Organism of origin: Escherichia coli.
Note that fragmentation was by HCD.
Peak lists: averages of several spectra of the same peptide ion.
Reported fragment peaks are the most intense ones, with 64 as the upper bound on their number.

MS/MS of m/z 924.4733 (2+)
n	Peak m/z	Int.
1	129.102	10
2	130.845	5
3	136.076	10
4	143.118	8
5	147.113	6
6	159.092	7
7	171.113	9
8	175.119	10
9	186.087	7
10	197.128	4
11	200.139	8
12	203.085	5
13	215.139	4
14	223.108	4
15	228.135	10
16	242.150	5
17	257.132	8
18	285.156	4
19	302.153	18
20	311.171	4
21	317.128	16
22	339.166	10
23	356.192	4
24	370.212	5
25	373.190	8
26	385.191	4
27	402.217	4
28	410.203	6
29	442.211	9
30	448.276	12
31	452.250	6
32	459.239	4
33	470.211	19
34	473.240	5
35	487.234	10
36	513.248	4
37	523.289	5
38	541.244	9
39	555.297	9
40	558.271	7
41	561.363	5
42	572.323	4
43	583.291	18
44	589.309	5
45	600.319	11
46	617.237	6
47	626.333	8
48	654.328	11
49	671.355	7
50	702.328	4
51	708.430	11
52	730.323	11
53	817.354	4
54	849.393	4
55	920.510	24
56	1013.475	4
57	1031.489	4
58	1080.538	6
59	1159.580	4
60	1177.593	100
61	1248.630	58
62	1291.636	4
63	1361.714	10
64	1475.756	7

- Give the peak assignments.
  y1 +K at 147.11, y4 +STL at 448.28, y5 +I at 561.36, y6 +F at 708.43, y8 +PD at 920.51, y9 +C(+57.02) at 1080.54, y10 +P at 1177.59, y11 +A at 1248.63, y12 +I at 1361.71, y13 +N at 1475.76, b2 +GI at 171.11, b3 +M at 302.15, b4 +A at 373.19, b5 +N at 487.23, b6 +I at 600.32, b7 +A at 671.36, y1-H2O at 129.10, y10-H2O at 1159.58, b5-NH3 at 470.21, b6-NH3 at 583.29, b7-NH3 at 654.33, a2 at 143.12, a5 at 459.24, a6 at 572.32, internal AN at 186.09, internal TL-H2O at 197.13, internal NI-CO at 200.14, internal MA at 203.09, internal TL at 215.14, internal NI at 228.14, internal MAN at 317.13, internal ANIA at 370.21, internal IAPC(+57.02) at 442.21, internal PDFI at 473.24, internal PC(+57.02)PDF at 617.24, internal PC(+57.02)PDFI at 730.32

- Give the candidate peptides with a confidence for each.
  GIMANIAPC(+57.02)PDFISTLK [very high]

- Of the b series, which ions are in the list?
  b2, b3, b4, b5, b6 and b7.

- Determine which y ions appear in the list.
  y1, y4, y5, y6, y8, y9, y10, y11, y12 and y13.

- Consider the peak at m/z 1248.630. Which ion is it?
  The ion observed at m/z 1248.630 is y11. It represents the last 11 residues (APCPDFISTLK), charge 1+.

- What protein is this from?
  Putative aminohydrolase SsnA (ssnA, Q46812), residues 72 to 88.